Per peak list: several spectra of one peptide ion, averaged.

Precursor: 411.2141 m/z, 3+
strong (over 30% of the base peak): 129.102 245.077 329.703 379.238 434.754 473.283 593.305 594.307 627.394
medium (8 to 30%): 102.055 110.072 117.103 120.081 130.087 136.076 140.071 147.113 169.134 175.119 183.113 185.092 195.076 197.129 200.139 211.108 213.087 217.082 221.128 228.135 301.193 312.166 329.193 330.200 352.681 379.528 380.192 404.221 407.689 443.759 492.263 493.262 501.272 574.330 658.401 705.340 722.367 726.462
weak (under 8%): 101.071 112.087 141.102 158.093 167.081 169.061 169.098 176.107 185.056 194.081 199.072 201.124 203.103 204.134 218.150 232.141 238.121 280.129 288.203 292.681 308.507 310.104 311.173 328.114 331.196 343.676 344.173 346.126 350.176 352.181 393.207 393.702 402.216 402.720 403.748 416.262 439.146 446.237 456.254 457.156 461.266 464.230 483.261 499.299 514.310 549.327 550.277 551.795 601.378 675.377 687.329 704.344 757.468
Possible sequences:
1. ETDEVGKGQIR (99%)
Modified residues: none | Theoretical neutral mass: 1230.6204 Da | Bonds covered: 10 of 10 | Protein match: Protein SopA (sopA, P62556)
Annotated peaks:
175.119	y1
288.203	y2
416.262	y3
473.283	y4
601.378	y5
301.193	y5 2+
658.401	y6
329.703	y6 2+
757.468	y7
379.238	y7 2+
443.759	y8 2+
501.272	y9 2+
551.795	y10 2+
346.126	b3
158.093	y1-NH3
456.254	y4-NH3
292.681	y5-NH3 2+
434.754	y8-H2O 2+
492.263	y9-H2O 2+
213.087	b2-H2O
328.114	b3-H2O
457.156	b4-H2O
102.055	a1
203.103	a2
101.071	Imm-Q
112.087	Imm-R-NH3
330.200	y6 2+ M+1

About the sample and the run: Sampled organism(s): Escherichia coli. Ion dissociation was performed by HCD.